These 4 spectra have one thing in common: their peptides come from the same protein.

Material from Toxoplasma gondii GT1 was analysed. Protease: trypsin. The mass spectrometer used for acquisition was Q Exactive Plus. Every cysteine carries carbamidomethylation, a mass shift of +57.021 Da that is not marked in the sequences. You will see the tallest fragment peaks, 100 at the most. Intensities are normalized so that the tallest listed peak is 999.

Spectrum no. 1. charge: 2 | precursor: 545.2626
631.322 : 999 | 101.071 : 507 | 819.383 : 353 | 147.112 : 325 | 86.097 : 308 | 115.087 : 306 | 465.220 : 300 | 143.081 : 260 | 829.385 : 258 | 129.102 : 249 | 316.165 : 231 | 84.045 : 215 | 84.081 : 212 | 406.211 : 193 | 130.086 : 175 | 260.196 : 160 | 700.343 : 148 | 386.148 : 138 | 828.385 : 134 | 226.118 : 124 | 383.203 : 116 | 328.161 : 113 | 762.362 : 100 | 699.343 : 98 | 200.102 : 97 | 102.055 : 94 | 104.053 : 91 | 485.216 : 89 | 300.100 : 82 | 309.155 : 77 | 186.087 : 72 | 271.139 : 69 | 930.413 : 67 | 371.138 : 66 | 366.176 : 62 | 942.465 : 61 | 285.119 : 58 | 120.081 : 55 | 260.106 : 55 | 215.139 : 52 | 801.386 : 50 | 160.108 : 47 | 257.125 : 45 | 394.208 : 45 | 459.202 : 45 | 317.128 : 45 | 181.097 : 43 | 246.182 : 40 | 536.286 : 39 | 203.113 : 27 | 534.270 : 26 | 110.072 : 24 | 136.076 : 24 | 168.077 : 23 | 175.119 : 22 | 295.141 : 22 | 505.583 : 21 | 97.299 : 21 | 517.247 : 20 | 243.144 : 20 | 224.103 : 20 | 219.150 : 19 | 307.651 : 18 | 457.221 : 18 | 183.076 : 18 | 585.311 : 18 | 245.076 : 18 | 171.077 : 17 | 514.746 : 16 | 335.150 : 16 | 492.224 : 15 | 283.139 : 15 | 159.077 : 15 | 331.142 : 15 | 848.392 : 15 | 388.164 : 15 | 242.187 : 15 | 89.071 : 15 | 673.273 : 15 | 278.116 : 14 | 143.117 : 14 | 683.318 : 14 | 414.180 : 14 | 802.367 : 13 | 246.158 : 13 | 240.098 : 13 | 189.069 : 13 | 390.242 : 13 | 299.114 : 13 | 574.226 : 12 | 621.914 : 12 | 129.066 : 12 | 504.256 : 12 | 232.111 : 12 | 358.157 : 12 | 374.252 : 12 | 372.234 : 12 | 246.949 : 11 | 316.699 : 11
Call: AAQGMPQCVK - confident
Interpreted peaks: 84.045 Q-NH3 immonium | 84.081 K-NH3 immonium | 101.071 Q immonium | 104.053 M immonium | 115.087 a2 | 129.102 y1-H2O | 130.086 y1-NH3 | 143.081 b2 | 147.112 y1 | 186.087 int(QG) | 189.069 int(GM) | 200.102 int(AQ) | 226.118 int(PQ) | 232.111 int(CV-CO) | 243.144 a3 | 246.182 y2 | 257.125 int(AQG) | 260.106 int(CV) | 271.139 b3 | 307.651 y5-NH3(2+) | 316.165 y5(2+) | 317.128 int(QGM) | 328.161 b4 | 386.148 int(PQC) | 388.164 int(QCV) | 406.211 y3 | 414.180 int(QGMP) | 459.202 b5 | 485.216 int(PQCV) | 517.247 y4-NH3 | 534.270 y4 | 631.322 y5 | 762.362 y6 | 819.383 y7 | 930.413 y8-NH3

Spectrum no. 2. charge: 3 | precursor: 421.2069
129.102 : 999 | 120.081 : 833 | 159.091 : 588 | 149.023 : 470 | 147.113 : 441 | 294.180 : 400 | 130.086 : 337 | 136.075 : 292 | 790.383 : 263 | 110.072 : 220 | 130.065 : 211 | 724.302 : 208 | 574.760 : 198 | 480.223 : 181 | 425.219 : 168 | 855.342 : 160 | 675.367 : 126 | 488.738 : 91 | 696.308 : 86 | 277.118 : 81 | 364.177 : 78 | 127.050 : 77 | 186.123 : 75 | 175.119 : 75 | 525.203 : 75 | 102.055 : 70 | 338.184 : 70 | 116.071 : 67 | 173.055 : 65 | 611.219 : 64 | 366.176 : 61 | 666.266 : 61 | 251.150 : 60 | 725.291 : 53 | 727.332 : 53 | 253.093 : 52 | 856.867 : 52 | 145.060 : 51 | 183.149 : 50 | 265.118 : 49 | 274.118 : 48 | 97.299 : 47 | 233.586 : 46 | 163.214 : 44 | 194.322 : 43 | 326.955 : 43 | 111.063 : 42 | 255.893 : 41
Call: IGDWDHLMFK - confident
Interpreted peaks: 110.072 H immonium | 120.081 F immonium | 129.102 y1-H2O | 130.086 y1-NH3 | 145.060 int(GD-CO) | 147.113 y1 | 159.091 W immonium | 173.055 int(GD) | 251.150 int(HL) | 253.093 int(DH) | 294.180 y2 | 338.184 y5(2+) | 366.176 int(DHL) | 425.219 y3 | 480.223 y7-NH3(2+) | 488.738 y7(2+) | 574.760 y9(2+) | 675.367 y5 | 696.308 a6 | 724.302 b6 | 790.383 y6

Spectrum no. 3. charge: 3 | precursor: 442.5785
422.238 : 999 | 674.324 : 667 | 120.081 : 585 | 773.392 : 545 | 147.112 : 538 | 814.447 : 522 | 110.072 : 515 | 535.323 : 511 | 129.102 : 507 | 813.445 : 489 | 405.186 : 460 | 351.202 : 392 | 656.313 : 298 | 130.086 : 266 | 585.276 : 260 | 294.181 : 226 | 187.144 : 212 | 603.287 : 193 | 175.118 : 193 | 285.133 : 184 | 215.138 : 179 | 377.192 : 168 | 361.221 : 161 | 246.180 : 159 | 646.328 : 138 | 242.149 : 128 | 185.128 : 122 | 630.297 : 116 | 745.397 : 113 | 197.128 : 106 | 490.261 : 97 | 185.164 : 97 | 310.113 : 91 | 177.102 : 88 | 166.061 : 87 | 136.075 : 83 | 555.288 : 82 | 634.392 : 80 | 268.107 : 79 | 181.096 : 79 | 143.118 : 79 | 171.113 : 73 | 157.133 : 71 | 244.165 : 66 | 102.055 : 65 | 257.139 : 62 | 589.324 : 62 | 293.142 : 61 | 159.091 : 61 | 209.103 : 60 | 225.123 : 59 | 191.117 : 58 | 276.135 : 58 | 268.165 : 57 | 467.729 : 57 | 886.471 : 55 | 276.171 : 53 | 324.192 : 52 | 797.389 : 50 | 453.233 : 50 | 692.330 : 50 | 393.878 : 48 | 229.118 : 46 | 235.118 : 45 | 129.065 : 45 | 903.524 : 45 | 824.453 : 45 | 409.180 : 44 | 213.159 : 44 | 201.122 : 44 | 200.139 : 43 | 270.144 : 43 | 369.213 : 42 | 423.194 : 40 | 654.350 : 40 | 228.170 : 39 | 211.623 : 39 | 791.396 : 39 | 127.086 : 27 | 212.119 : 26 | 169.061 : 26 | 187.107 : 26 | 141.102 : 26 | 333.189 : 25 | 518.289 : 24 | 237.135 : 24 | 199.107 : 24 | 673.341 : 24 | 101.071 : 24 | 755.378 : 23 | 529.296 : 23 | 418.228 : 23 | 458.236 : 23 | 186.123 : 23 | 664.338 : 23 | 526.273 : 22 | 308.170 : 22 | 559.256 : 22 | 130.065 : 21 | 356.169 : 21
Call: EGVHPTAVIAGFK - confident
Interpreted peaks: 101.071 int(AG-CO) | 102.055 a1 | 110.072 H immonium | 120.081 F immonium | 129.065 int(AG) | 129.102 y1-H2O | 130.086 y1-NH3 | 143.118 int(AV-CO) | 147.112 y1 | 157.133 int(IA-CO) | 169.061 b2-H2O | 171.113 int(AV) | 181.096 int(PT-H2O) | 185.128 int(IA) | 185.164 int(VI-CO) | 199.107 int(PT) | 211.623 y4(2+) | 213.159 int(VI) | 235.118 int(HP) | 237.135 int(VH) | 242.149 int(IAG) | 268.165 y5(2+) | 270.144 int(PTA) | 276.135 int(AGF) | 276.171 y2-H2O | 294.181 y2 | 333.189 y3-H2O | 351.202 y3 | 369.213 int(PTAV) | 405.186 b4-H2O | 422.238 y4 | 423.194 b4 | 518.289 y5-NH3 | 535.323 y5 | 603.287 b6-H2O | 634.392 y6 | 664.338 a7 | 674.324 b7-H2O | 692.330 b7 | 773.392 b8-H2O | 791.396 b8 | 886.471 b9-H2O | 903.524 y9

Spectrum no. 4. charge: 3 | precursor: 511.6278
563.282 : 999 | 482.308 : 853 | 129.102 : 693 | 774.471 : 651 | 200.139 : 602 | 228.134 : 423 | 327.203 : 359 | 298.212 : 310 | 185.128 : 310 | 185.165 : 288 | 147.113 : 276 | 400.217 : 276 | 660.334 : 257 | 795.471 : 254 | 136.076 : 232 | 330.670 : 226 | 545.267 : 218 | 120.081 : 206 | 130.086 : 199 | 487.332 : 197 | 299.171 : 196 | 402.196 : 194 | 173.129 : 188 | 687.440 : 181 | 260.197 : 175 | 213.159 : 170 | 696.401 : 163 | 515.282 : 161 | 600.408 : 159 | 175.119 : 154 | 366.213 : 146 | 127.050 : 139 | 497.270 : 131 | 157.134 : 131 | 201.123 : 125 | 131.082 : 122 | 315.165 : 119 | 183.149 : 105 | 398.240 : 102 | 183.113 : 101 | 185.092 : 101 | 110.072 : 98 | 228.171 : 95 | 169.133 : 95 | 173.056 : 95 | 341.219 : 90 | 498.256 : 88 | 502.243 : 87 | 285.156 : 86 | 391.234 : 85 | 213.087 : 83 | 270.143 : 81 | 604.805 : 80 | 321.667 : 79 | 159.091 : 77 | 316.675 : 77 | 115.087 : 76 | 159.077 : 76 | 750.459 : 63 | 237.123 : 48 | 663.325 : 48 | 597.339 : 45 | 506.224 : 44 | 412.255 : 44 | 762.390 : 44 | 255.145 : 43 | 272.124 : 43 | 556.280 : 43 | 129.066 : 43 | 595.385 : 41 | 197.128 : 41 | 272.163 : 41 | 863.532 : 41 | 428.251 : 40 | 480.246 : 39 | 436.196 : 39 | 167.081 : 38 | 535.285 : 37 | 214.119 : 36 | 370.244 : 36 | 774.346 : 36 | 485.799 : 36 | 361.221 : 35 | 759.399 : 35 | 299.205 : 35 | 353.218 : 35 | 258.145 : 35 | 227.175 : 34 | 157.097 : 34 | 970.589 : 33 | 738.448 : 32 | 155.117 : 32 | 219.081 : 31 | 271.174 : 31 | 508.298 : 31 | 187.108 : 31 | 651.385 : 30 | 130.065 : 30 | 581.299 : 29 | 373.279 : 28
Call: GDVKYPVSSINIIK - confident
Interpreted peaks: 129.102 y1-H2O | 130.086 y1-NH3 | 136.076 Y immonium | 147.113 y1 | 173.056 b2 | 260.197 y2 | 272.124 b3 | 315.165 int(SIN) | 321.667 b6-H2O(2+) | 330.670 b6(2+) | 341.219 int(INI) | 373.279 y3 | 391.234 int(VKY) | 400.217 b4 | 402.196 int(SSIN) | 428.251 int(SINI) | 485.799 y9(2+) | 535.285 a5 | 545.267 b5-H2O | 563.282 b5 | 600.408 y5 | 660.334 b6 | 687.440 y6 | 759.399 b7 | 774.471 y7 | 970.589 y9
Another precursor seems to contribute: NLVVDPLPR [z=2] - 175.119 y1 | 228.134 b2 | 327.203 b3 | 482.308 y4 | 696.401 y6 | 795.471 y7

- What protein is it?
  T-complex protein 1 subunit alpha (TGGT1_229990, A0A125YJ01).

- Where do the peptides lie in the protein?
  EGVHPTAVIAGFK (108-120), GDVKYPVSSINIIK (184-197), AAQGMPQCVK (219-228), IGDWDHLMFK (354-363).

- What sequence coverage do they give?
  In residues: 47 of 548, or 9%.